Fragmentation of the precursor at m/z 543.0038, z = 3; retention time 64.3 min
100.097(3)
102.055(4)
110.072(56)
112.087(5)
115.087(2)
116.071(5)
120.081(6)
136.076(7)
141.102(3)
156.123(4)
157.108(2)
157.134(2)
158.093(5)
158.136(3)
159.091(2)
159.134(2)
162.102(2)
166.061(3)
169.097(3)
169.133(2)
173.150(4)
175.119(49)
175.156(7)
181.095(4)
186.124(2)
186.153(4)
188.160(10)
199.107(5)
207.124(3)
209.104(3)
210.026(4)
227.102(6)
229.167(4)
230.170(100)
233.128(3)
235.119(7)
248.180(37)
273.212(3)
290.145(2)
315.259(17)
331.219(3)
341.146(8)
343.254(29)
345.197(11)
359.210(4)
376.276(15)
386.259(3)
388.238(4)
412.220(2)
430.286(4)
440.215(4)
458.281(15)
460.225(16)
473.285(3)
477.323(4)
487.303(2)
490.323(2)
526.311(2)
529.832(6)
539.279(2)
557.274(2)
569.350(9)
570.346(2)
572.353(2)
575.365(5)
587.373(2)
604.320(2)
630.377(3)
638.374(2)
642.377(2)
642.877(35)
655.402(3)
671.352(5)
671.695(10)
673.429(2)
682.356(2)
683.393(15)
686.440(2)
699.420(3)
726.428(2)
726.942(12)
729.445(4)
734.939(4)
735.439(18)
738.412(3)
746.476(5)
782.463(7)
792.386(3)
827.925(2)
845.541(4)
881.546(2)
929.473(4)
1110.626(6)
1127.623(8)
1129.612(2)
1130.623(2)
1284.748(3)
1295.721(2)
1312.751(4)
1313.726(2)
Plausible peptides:
1) [TMT6plex]-LPENVVVK[TMT6plex]DR | 0.99
Modifications: a TMT 6/10/11-plex tag on the N-terminus and a TMT 6/10/11-plex tag on K8 | Monoisotopic mass: 1625.9870 Da | Precursor mass error: +1.6 ppm | Share of listed intensity explained: 45% | Cleavages seen: 7 of 9 | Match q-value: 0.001 | Termini: one end was not made by the enzyme | Residues the ladder does not order: P2-E3, V7-K8
Fragment assignments: intact tag 230.170 | y1 175.119 | y9²⁺ 642.877 | b1 343.254 | a1 315.259 | b4 683.393 | b9²⁺ 726.942 | b3 569.350 | int PEN 341.146 | b5 782.463 | y7²⁺ 529.832 | imm R-NH3 112.087 | y1-NH3 158.093 | y4 746.476 | y5 845.541 | y4-NH3 729.445 | int PENV 440.215 | imm E 102.055 | y3-NH3 630.377 | a4 655.402 | y9 1284.748 | y2 290.145 | int PENVV 539.279 | y1-H2O 157.108

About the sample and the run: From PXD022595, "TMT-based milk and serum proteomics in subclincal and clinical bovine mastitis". This one is from Bos taurus. Naturally occurring bovine mastitis was studied by quantifying milk and serum proteome changes in healthy cows, cows with subclinical mastitis and cows with clinical mastitis. Samples from individual cows were TMT sixplex labelled together with a pooled internal standard and analysed by shotgun LC-MS/MS; these runs are the serum sets. Conditions of this sample: material: serum. Cleaved with trypsin. Run on Q Exactive.